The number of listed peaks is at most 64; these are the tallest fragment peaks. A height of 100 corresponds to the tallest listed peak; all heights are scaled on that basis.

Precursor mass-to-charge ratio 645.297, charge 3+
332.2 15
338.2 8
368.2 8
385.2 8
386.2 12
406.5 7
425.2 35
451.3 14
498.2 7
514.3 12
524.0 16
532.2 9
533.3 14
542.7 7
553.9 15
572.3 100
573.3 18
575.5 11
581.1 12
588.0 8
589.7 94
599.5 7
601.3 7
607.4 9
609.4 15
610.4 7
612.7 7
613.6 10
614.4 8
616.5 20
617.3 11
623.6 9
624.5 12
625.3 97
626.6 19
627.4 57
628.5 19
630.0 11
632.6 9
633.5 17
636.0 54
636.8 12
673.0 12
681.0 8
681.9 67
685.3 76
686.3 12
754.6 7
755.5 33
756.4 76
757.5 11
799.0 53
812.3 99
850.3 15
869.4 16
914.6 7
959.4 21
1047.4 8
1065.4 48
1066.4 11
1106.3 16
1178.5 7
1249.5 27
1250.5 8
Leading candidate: SN[Deamidated]SDTGSAESQIALFSYR
Probability: 0.90
Modifications: deamidation on N2 | Elemental formula: C81H124N22O33 | Calculated monoisotopic mass: 1932.8701 Da | Explained intensity: 57% | Measured neutral mass: 1932.869 Da | Order taken from the database: S1-A8, S10-Q11, Y17-R18
Peaks accounted for: y2 (338.2), y3 (425.2), y4 (572.3), y5 (685.3), y6 (756.4), y7 (869.4), y9^2+ (542.7), y10^2+ (607.4), b9 (850.3), b11 (1065.4), b11^2+ (533.3), b12 (1178.5), b12^2+ (589.7), b13 (1249.5), b13^2+ (625.3), b14^2+ (681.9), b15^2+ (755.5), b16^2+ (799.0), b11-H2O (1047.4), b14-H2O^2+ (673.0), y4 13C (573.3), y6 13C (757.5), b11 13C (1066.4), b13 13C (1250.5)

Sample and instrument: The proteins underwent trypsin digestion. Note that the data were acquired on LTQ Orbitrap Velos with CID fragmentation. Fragments were measured at unit resolution, so match them within 0.5 m/z.